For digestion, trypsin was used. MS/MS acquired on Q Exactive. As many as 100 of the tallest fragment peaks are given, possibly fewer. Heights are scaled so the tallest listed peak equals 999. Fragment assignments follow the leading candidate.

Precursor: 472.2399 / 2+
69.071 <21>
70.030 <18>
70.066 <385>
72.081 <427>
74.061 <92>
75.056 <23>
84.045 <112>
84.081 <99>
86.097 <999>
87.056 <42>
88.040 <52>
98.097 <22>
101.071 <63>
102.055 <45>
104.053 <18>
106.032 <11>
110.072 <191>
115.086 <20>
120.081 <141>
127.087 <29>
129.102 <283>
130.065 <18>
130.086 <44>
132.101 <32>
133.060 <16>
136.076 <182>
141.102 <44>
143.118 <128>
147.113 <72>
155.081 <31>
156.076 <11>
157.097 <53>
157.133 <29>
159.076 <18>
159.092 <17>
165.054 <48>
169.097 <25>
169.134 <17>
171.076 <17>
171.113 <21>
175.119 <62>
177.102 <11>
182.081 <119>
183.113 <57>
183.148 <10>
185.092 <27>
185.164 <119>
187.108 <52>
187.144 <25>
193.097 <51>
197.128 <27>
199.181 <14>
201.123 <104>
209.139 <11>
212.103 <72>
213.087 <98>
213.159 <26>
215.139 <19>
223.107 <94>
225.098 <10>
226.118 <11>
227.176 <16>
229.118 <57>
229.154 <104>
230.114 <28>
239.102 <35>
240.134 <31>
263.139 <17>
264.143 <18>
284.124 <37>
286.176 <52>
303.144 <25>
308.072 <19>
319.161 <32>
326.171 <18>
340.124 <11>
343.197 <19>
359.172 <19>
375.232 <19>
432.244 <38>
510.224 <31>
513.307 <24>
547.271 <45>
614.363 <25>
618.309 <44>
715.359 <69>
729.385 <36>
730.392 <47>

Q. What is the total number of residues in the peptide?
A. Residues: 9.

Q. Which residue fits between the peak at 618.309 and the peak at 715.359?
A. The observed gap, 97.050, agrees with the residue mass of proline (P), 97.053.

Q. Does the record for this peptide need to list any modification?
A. None to report.

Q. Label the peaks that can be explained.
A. 147.11 = y1 +K, 319.16 = y3 +GD, 432.24 = y4 +L, 547.27 = y5 +D, 618.31 = y6 +A, 715.36 = y7 +P, 229.12 = b2 +ID, 326.17 = b3 +P, 129.10 = y1-H2O, 130.09 = y1-NH3, 201.12 = a2, 284.12 = int DPA, 70.07 = immonium P, 84.08 = immonium K-NH3, 86.10 = immonium L/I, 88.04 = immonium D

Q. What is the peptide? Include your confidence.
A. IDPADLGDK
Match probability: 0.99
Close rivals: n/a